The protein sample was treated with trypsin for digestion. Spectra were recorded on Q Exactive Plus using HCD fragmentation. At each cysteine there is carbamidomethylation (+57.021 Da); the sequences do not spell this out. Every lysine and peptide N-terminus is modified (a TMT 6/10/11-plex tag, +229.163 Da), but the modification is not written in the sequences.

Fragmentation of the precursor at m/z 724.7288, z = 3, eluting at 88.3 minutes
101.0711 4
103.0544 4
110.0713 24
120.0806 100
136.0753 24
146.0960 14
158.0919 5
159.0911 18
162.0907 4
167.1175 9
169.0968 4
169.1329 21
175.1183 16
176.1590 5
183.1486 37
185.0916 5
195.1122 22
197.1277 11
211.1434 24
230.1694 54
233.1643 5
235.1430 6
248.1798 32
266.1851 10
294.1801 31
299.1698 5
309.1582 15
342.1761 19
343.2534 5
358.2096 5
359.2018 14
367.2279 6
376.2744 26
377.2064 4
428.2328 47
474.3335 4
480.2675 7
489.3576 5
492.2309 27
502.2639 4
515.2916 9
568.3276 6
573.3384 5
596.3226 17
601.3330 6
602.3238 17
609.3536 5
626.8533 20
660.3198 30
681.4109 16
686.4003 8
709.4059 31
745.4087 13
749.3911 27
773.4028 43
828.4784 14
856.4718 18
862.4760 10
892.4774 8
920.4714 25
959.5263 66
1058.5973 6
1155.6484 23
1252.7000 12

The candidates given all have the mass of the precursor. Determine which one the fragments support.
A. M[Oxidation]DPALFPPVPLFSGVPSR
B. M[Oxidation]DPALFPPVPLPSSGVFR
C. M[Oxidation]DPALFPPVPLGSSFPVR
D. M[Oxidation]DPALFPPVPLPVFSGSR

Choice A (M[Oxidation]DPALFPPVPLFSGVPSR).

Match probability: 99%
Assignments: y1 175.1183, y3 359.2018, y5 515.2916, y6 602.3238, y7 749.3911, y8 862.4760, y9 959.5263, y9^2 480.2675, y10 1058.5973, y11 1155.6484, y12 1252.7000, y12^2 626.8533, b1 377.2064, b2 492.2309, b4 660.3198, b5 773.4028, b6 920.4714, y1-NH3 158.0919, y3-NH3 342.1761, b2-CH4SO 428.2328, b4-CH4SO 596.3226, b5-CH4SO 709.4059, b6-CH4SO 856.4718, a5 745.4087, a6 892.4774, int PP-CO 167.1175, int PA 169.0968, int PV-CO 169.1329, int PL-CO 183.1486, int PS 185.0916, int PP 195.1122, int PV 197.1277, int PL 211.1434, int PPV 294.1801, int LFP 358.2096, int PLFSG 502.2639, int PLFSGV 601.3330, Imm-F 120.0806, intact tag 230.1694